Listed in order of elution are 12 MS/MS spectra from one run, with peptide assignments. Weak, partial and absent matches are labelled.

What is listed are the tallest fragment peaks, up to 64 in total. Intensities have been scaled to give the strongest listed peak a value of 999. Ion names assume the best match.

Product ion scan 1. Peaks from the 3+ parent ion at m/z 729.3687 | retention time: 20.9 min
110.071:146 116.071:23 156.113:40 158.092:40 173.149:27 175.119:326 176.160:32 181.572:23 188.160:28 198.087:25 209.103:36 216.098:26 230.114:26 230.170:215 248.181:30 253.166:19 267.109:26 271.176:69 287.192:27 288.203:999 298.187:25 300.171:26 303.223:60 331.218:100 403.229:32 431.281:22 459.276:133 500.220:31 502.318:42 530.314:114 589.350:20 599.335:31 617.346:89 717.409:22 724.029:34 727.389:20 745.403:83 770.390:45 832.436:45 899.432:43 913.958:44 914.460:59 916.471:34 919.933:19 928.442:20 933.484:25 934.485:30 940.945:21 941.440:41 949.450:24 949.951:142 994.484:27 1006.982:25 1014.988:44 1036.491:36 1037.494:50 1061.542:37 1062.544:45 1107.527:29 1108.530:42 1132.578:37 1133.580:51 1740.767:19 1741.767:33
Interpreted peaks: y1 at 175.119, y2 at 288.203, y3 at 403.229, b1 at 331.218, b2 at 459.276, b3 at 530.314, b4 at 617.346, b5 at 745.403, b6 at 832.436, b7 at 933.484, b8 at 1061.542, b9 at 1132.578, b15²⁺ at 949.450, y1-NH3 at 158.092, y2-NH3 at 271.176, y6-NH3 at 770.390, y7-NH3 at 899.432, y8-NH3 at 1036.491, y9-NH3 at 1107.527, b4-H2O at 599.335, b5-H2O at 727.389, b15-NH3²⁺ at 940.945, a1 at 303.223, a2 at 431.281, a3 at 502.318, a4 at 589.350, a5 at 717.409, internal SQ-H2O at 198.087, internal AH at 209.103, internal SQ at 216.098, internal TQ at 230.114, internal HE at 267.109, internal NNRD at 500.220, immonium H at 110.071, intact tag at 230.170, b7 iso1 at 934.485, b15-NH3²⁺ iso1 at 941.440, b15²⁺ iso1 at 949.951, y8-NH3 iso1 at 1037.494, b8 iso1 at 1062.544, y9-NH3 iso1 at 1108.530, b9 iso1 at 1133.580
Possible peptides: {"[TMT6plex]-TQASQSTQAHENNRDIR at M+1": "99%"}
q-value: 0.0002; Source protein: Coronin-7 (Coro7, Q9D2V7); Protein positions: 201-217; Measured neutral mass: 2185.084 Da (M+1 peak)

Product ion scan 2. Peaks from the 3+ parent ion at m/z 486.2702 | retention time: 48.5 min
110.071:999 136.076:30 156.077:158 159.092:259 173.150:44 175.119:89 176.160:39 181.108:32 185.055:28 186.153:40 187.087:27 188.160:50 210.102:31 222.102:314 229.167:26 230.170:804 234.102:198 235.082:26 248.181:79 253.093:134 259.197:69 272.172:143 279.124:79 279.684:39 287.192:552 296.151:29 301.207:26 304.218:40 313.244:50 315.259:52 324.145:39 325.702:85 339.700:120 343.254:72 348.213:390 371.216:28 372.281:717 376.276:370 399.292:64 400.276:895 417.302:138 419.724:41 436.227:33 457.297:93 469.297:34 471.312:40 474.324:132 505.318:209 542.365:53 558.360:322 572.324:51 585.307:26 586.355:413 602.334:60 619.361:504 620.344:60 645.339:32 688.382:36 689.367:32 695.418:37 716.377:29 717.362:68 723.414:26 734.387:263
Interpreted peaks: y1 at 376.276, y2 at 505.318, y3 at 619.361, y4 at 734.387, y5²⁺ at 436.227, b1 at 287.192, b2 at 400.276, b3 at 586.355, b4 at 723.414, b5²⁺ at 419.724, y3-NH3 at 602.334, y4-H2O at 716.377, y4-NH3 at 717.362, a1 at 259.197, a2 at 372.281, a3 at 558.360, a4 at 695.418, internal HN[Deamidated] at 253.093, internal WH-CO at 296.151, internal WH at 324.145, immonium H at 110.071, immonium W at 159.092, intact tag at 230.170
Possible peptides: {"[TMT6plex]-GIWHN[Deamidated]NEK[TMT6plex]": "95%"}
Precursor mass error: +0.8 ppm; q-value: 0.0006; Source protein: Creatine kinase U-type, mitochondrial (Ckmt1, P30275); Protein positions: 250-257; Measured neutral mass: 1455.789 Da

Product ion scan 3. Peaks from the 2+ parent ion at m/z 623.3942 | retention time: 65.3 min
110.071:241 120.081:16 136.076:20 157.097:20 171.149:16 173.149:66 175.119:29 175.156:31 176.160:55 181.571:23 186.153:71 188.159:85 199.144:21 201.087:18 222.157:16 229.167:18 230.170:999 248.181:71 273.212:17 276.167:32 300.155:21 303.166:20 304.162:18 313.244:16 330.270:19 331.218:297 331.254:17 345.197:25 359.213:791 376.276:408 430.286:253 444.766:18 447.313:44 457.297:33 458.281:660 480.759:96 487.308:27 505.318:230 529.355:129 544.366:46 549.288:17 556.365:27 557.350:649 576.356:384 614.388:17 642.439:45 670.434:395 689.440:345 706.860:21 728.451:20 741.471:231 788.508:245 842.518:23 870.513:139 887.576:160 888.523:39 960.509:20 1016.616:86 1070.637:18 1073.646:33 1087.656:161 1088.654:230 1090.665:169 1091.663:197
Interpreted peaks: y1 at 376.276, y2 at 505.318, y3 at 576.356, y4 at 689.440, y5 at 788.508, y6 at 887.576, b1 at 359.213, b2 at 458.281, b3 at 557.350, b4 at 670.434, b5 at 741.471, b6 at 870.513, y2-H2O at 487.308, a1 at 331.218, a2 at 430.286, a3 at 529.355, a4 at 642.439, a6 at 842.518, prec-H2O²⁺ at 614.388, internal VV-CO at 171.149, internal VV at 199.144, internal AE at 201.087, intact tag at 230.170
Possible peptides: {"[TMT6plex]-EVVLAEK[TMT6plex]": "85%", "anything else": "15%"}
Precursor mass error: -0.6 ppm; Measured neutral mass: 1244.774 Da

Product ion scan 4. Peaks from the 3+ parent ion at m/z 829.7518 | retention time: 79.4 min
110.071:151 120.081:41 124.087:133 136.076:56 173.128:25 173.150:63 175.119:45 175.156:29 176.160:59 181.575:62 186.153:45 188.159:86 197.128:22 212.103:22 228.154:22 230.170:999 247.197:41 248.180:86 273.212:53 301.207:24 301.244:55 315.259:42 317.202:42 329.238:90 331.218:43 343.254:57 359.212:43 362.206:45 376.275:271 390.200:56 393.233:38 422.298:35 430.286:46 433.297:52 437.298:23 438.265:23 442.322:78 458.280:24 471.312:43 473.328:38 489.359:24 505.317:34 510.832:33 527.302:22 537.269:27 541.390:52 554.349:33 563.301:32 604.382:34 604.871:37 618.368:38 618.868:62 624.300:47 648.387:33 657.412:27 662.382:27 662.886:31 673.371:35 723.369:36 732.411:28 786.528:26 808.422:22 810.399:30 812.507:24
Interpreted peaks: y1 at 376.275, y2 at 505.317, y3 at 604.382, b1 at 390.200, b2 at 537.269, b3 at 624.300, b4 at 723.369, b5 at 810.399, a1 at 362.206, immonium F at 120.081, intact tag at 230.170
Possible peptides: {"[TMT6plex]-C[Carbamidomethyl]FSVSM[Oxidation]LAGPNDRSDVEK[TMT6plex] at M+1": "85%", "anything else": "15%"}
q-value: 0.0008; Source protein: Ubiquitin recognition factor in ER-associated degradation protein 1 (Ufd1, P70362); Protein positions: 25-42; Measured neutral mass: 2486.234 Da (M+1 peak)

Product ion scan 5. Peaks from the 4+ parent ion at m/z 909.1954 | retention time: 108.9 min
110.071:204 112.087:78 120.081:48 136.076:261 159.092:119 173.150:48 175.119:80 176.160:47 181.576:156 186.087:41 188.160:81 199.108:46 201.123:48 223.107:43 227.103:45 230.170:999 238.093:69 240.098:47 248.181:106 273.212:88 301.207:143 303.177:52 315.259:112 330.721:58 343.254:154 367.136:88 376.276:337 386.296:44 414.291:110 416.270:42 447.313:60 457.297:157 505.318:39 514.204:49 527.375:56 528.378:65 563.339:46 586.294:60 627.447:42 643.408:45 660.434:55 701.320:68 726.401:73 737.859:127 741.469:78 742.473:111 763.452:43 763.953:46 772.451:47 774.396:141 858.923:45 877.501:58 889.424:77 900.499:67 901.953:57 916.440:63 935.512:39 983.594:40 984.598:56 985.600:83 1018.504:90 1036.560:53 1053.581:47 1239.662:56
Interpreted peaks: y1 at 376.276, y3 at 660.434, y3²⁺ at 330.721, y6 at 1053.581, y7 at 1239.662, y12²⁺ at 901.953, b1 at 343.254, b2 at 457.297, b4 at 774.396, b5 at 889.424, b10²⁺ at 737.859, b12²⁺ at 858.923, b13²⁺ at 916.440, y3-NH3 at 643.408, y4-NH3 at 772.451, y5-NH3 at 935.512, y6-NH3 at 1036.560, a1 at 315.259, immonium R-NH3 at 112.087, immonium Y at 136.076, immonium W at 159.092, intact tag at 230.170
Possible peptides: {"[TMT6plex]-LNW[Oxidation]DDRTVNDLEDSYGQQWTYEQRK[TMT6plex]": "40%", "anything else": "60%"}
Measured neutral mass: 3632.752 Da

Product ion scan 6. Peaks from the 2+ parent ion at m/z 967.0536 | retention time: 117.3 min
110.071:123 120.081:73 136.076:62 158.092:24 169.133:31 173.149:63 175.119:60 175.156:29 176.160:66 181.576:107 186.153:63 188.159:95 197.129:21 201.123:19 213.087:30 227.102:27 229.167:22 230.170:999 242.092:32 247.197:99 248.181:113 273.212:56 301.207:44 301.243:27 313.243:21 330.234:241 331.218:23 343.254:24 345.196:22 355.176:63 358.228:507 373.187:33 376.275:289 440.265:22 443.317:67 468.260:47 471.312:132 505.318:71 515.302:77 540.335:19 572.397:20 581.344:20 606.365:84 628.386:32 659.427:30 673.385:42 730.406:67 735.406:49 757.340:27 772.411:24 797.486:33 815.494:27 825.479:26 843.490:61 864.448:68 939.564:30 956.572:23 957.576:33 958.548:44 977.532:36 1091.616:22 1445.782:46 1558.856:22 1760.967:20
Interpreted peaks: y1 at 376.275, y2 at 505.318, y3 at 606.365, y4 at 735.406, y5 at 864.448, y6 at 977.532, b1 at 358.228, b2 at 471.312, b3 at 673.385, b4 at 730.406, b5 at 843.490, b6 at 956.572, y11-NH3 at 1558.856, b5-H2O at 825.479, a1 at 330.234, a2 at 443.317, a5 at 815.494, prec-NH3²⁺ at 958.548, internal LW[Oxidation]G at 373.187, intact tag at 230.170
Possible peptides: {"[TMT6plex]-QLW[Oxidation]GLLIEETEK[TMT6plex]": "90%"}
Precursor mass error: -2.4 ppm; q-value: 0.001; Source protein: Spectrin beta chain, non-erythrocytic 1 (Sptbn1, Q62261); Protein positions: 1572-1583; Measured neutral mass: 1932.093 Da

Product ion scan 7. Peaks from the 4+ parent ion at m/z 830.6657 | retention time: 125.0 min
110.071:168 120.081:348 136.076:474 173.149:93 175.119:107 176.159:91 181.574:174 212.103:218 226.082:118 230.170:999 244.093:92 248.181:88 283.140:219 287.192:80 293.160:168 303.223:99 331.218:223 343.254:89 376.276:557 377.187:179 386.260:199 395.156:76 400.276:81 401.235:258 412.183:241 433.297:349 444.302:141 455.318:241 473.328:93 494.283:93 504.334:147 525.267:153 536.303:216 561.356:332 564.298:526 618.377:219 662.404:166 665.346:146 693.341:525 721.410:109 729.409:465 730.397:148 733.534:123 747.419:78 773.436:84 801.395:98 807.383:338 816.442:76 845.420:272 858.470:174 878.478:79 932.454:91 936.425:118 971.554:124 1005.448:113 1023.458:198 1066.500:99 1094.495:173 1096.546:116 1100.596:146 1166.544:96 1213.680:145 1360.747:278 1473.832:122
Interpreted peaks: y1 at 175.119, b1 at 287.192, b3 at 401.235, b4 at 564.298, b5 at 693.341, b6 at 807.383, b7 at 936.425, b8 at 1023.458, b9 at 1094.495, y4-CH4SO at 494.283, y6-CH4SO at 721.410, y7-CH4SO at 858.470, y8-CH4SO at 971.554, y9-CH4SO at 1100.596, y10-CH4SO at 1213.680, y11-CH4SO at 1360.747, y12-CH4SO at 1473.832, b8-H2O at 1005.448, a4 at 536.303, a5 at 665.346, a9 at 1066.500, internal PNA at 283.140, internal PNAE at 412.183, internal PNAEL at 525.267, immonium H at 110.071, immonium F at 120.081, immonium Y at 136.076, intact tag at 230.170
Possible peptides: {"[TMT6plex]-GGGYENESAYPNAELIFLEIHNIHVM[Oxidation]R at M+1": "85%", "anything else": "15%"}
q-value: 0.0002; Source protein: Phosphatidylinositol-3-phosphate phosphatase MTMR1 (Mtmr1, Q9Z2C4); Protein positions: 359-385; Measured neutral mass: 3318.634 Da (M+1 peak)

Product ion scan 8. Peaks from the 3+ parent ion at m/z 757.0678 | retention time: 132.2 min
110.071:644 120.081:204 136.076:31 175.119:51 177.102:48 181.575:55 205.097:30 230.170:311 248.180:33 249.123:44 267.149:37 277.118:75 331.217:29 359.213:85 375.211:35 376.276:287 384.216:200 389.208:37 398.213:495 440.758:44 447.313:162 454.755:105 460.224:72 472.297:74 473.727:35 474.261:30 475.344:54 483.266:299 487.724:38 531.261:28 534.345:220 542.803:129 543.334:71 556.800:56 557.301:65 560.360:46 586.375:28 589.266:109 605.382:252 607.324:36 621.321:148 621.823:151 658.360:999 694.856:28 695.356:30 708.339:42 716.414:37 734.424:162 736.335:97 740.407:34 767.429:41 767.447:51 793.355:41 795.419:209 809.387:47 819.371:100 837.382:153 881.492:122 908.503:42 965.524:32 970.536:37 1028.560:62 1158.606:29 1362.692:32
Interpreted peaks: y1 at 376.276, y2 at 447.313, y3 at 534.345, y4 at 605.382, y5 at 734.424, y6 at 881.492, y7 at 1028.560, b1 at 359.213, b2 at 472.297, b3 at 543.334, b4 at 658.360, b5 at 795.419, b5²⁺ at 398.213, b6 at 908.503, b6²⁺ at 454.755, b7 at 965.524, b7²⁺ at 483.266, b8²⁺ at 556.800, b9²⁺ at 621.321, b10²⁺ at 694.856, y5-H2O at 716.414, b5-H2O²⁺ at 389.208, b7-H2O²⁺ at 474.261, a1 at 331.217, a5 at 767.429, internal GF-CO at 177.102, internal GF at 205.097, internal FE-CO at 249.123, internal FE at 277.118, immonium H at 110.071, immonium F at 120.081, intact tag at 230.170, b8²⁺ iso1 at 557.301, b9²⁺ iso1 at 621.823, b10²⁺ iso1 at 695.356
Possible peptides: {"[TMT6plex]-Q[Deamidated]LADHLGFEFFEASAK[TMT6plex]": "99%"}
Precursor mass error: -0.7 ppm; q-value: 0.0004; Source protein: Ras-related protein Rab-3A (Rab3a, P63011); Protein positions: 152-167; Measured neutral mass: 2268.182 Da

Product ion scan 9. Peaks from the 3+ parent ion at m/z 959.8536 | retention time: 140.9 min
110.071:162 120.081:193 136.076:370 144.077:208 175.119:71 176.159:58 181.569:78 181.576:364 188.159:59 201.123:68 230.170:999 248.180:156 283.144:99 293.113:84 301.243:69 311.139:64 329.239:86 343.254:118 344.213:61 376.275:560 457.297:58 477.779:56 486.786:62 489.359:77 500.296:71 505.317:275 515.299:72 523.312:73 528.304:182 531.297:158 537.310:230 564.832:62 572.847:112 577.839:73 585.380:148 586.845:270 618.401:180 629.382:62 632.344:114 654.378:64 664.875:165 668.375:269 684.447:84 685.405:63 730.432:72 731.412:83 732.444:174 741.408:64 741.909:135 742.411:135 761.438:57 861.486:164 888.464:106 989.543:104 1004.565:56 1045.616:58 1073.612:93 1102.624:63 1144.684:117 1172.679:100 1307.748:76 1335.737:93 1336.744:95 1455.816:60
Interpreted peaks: y1 at 376.275, y2 at 505.317, y3 at 618.401, y4 at 732.444, y5 at 861.486, y6 at 989.543, y7 at 1102.624, b7²⁺ at 486.786, b8 at 1073.612, b8²⁺ at 537.310, b9 at 1172.679, b9²⁺ at 586.845, b10 at 1335.737, b10²⁺ at 668.375, b11²⁺ at 741.909, b5-NH3 at 741.408, b7-H2O²⁺ at 477.779, b8-H2O²⁺ at 528.304, b9-H2O²⁺ at 577.839, a8 at 1045.616, a9 at 1144.684, a10 at 1307.748, internal TV at 201.123, internal YF-CO at 283.144, internal YE at 293.113, internal YF at 311.139, immonium F at 120.081, immonium Y at 136.076, intact tag at 230.170, b11²⁺ iso1 at 742.411, b10 iso1 at 1336.744
Possible peptides: {"[TMT6plex]-SRDGLITTVYFYELQENLEK[TMT6plex] at M+1": "99%"}
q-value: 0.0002; Source protein: Microtubule-associated serine/threonine-protein kinase 1 (Mast1, Q9R1L5); Protein positions: 235-254; Measured neutral mass: 2876.539 Da (M+1 peak)

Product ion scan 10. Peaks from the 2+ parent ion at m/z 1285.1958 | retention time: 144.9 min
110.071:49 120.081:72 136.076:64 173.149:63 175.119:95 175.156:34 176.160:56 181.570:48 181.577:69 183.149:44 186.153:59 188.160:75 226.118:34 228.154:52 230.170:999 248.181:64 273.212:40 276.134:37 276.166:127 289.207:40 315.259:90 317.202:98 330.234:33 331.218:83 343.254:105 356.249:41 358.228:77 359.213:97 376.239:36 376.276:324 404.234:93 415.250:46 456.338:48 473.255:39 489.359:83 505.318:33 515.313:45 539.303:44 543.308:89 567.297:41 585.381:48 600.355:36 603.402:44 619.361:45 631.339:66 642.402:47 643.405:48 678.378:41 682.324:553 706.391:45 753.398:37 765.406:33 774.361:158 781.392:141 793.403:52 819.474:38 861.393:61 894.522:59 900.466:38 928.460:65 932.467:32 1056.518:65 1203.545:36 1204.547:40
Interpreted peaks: y1 at 175.119, y2 at 276.166, b1 at 343.254, b2 at 456.338, b3 at 585.381, b4 at 642.402, a1 at 315.259, immonium Y at 136.076, intact tag at 230.170, b4 iso1 at 643.405
Possible peptides: {"[TMT6plex]-ILEGLGPQVELPLYNQPSDTR at M+1": "60%", "anything else": "40%"}
Measured neutral mass: 2568.377 Da (M+1 peak)

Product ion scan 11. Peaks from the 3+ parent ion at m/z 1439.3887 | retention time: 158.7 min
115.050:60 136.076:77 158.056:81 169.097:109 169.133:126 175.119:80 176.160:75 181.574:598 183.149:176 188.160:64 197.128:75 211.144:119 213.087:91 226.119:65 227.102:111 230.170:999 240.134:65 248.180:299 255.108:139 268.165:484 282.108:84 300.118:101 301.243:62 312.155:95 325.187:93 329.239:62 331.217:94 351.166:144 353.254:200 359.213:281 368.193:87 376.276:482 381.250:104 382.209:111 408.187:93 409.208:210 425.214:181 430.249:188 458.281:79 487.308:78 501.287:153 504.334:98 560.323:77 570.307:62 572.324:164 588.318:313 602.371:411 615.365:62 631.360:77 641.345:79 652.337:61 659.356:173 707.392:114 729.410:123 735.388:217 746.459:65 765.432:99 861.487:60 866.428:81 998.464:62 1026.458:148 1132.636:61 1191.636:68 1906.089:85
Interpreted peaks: y1 at 376.276, y2 at 504.334, y4 at 746.459, y5 at 861.487, y8 at 1132.636, b1 at 359.213, b2 at 458.281, b3 at 572.324, b4 at 735.388, b5 at 866.428, b6 at 1026.458, y2-NH3 at 487.308, a1 at 331.217, a4 at 707.392, a6 at 998.464, internal PDS-H2O at 282.108, internal PDS at 300.118, internal PLN at 325.187, immonium Y at 136.076, intact tag at 230.170
Possible peptides: {"[TMT6plex]-EVNYMC[Carbamidomethyl]PLNSDGYPDSLALANNSTLTIGTIDEIQK[TMT6plex] at M+1": "85%", "anything else": "15%"}
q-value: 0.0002; Source protein: DNA damage-binding protein 1 (Ddb1, Q3U1J4); Protein positions: 675-709; Measured neutral mass: 4315.144 Da (M+1 peak)

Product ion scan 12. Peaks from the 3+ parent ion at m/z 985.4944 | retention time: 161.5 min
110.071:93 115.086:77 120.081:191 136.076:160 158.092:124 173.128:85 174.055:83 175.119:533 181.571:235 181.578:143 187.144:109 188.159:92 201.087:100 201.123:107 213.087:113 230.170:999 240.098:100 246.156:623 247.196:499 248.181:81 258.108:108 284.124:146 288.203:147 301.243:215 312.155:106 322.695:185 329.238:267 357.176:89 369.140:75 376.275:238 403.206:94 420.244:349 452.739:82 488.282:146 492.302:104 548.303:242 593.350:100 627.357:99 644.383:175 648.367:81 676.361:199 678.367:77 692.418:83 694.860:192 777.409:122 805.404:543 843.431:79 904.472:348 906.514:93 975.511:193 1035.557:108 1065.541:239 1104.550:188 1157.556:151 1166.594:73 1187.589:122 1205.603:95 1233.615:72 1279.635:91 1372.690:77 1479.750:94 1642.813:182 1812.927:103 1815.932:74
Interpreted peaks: y1 at 175.119, y2 at 246.156, y4 at 488.282, y5 at 644.383, y5²⁺ at 322.695, y12²⁺ at 694.860, b1 at 420.244, b2 at 548.303, b3 at 676.361, b4 at 805.404, b5 at 904.472, b6 at 975.511, b7 at 1104.550, b8 at 1205.603, y1-NH3 at 158.092, y5-NH3 at 627.357, y7-NH3 at 843.431, y10-NH3 at 1157.556, b8-H2O at 1187.589, a3 at 648.367, a4 at 777.409, internal TV-CO at 173.128, internal AE at 201.087, internal TV at 201.123, internal QE-H2O at 240.098, internal QE at 258.108, internal QEV at 357.176, immonium F at 120.081, intact tag at 230.170
Possible peptides: {"[TMT6plex]-W[Trp->Kynurenin]QQEVAETVFDTINAETDRLEAR": "90%"}
Precursor mass error: -0.2 ppm; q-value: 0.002; Source protein: Beta-adrenergic receptor kinase 1 (Grk2, Q99MK8); Protein positions: 517-539; Measured neutral mass: 2953.461 Da

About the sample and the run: The specimen is from Mus musculus. The protease used was trypsin. Peptides were fragmented with HCD and the spectra were recorded on Orbitrap Eclipse.